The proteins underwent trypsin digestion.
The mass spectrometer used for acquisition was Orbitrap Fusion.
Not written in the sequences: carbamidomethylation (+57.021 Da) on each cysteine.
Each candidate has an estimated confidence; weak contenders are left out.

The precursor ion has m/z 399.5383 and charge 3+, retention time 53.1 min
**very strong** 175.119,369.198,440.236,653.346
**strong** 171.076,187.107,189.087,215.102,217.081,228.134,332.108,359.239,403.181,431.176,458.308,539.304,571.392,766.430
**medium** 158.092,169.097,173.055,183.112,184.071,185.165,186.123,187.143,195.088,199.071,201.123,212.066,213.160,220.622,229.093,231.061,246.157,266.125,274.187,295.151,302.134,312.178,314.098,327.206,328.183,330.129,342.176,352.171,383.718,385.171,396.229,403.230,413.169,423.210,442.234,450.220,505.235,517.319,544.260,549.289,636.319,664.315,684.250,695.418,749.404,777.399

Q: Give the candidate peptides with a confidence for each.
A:
1. TDDVINVAGHR, 99%

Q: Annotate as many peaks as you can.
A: {"175.119": "y1", "312.178": "y2", "369.198": "y3", "440.236": "y4", "220.622": "y4²⁺", "539.304": "y5", "653.346": "y6", "766.430": "y7", "383.718": "y7²⁺", "217.081": "b2", "332.108": "b3", "431.176": "b4", "544.260": "b5", "158.092": "y1-NH3", "295.151": "y2-NH3", "352.171": "y3-NH3", "423.210": "y4-NH3", "636.319": "y6-NH3", "749.404": "y7-NH3", "199.071": "b2-H2O", "314.098": "b3-H2O", "413.169": "b4-H2O", "189.087": "a2", "403.181": "a4", "185.165": "int. VI-CO", "187.107": "int. DV-CO", "195.088": "int. GH", "213.160": "int. VI", "215.102": "int. DV", "228.134": "int. IN", "231.061": "int. DD", "266.125": "int. AGH", "328.183": "int. DVI", "330.129": "int. DDV", "342.176": "int. NVAG"}

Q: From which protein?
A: Propionate--CoA ligase (prpE, Q5LPB4, Ruegeria pomeroyi), residues 494 to 504; the same sequence is also encoded elsewhere (other genes: 3).